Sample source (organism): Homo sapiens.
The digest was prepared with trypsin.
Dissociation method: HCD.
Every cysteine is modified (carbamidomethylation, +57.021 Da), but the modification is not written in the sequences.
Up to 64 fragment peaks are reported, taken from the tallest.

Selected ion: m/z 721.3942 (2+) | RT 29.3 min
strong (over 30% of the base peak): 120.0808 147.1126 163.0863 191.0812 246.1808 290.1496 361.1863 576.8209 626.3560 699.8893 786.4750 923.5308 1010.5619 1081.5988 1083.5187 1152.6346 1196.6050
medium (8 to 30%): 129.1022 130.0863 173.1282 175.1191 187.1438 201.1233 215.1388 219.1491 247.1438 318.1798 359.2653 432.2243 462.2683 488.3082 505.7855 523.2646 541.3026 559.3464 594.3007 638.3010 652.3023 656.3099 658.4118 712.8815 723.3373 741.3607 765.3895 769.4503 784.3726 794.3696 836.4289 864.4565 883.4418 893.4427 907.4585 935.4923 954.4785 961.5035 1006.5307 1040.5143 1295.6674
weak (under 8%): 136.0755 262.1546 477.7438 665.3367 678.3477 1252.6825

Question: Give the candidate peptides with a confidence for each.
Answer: [Carbamyl]-FVAASHQVAELVK, secure

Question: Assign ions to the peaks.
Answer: 120.0808 -> F immonium | 129.1022 -> y1-H2O | 130.0863 -> y1-NH3 | 147.1126 -> y1 | 163.0863 -> a1 | 191.0812 -> b1 | 246.1808 -> y2 | 262.1546 -> a2 | 290.1496 -> b2 | 359.2653 -> y3 | 361.1863 -> b3 | 432.2243 -> b4 | 462.2683 -> y8++ | 477.7438 -> b9++ | 488.3082 -> y4 | 505.7855 -> y9++ | 541.3026 -> y10++ | 559.3464 -> y5 | 576.8209 -> y11++ | 626.3560 -> y12++ | 638.3010 -> b6-H2O | 656.3099 -> b6 | 658.4118 -> y6 | 712.8815 -> precursor-NH3++ | 769.4503 -> y7-NH3 | 784.3726 -> b7 | 786.4750 -> y7 | 883.4418 -> b8 | 923.5308 -> y8 | 954.4785 -> b9 | 1010.5619 -> y9 | 1081.5988 -> y10 | 1083.5187 -> b10 | 1152.6346 -> y11 | 1196.6050 -> b11 | 1295.6674 -> b12

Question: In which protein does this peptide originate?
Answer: Putative ATP-dependent RNA helicase DHX57 (DHX57, Q6P158), residues 1333 to 1345.

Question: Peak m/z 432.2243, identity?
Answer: Assignment for m/z 432.2243: b4, i.e. the first 4 residues (FVAA), charge 1+.

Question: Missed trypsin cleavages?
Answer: Count: 0.

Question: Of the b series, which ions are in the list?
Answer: b1, b2, b3, b4, b6, b7, b8, b9, b10, b11 and b12.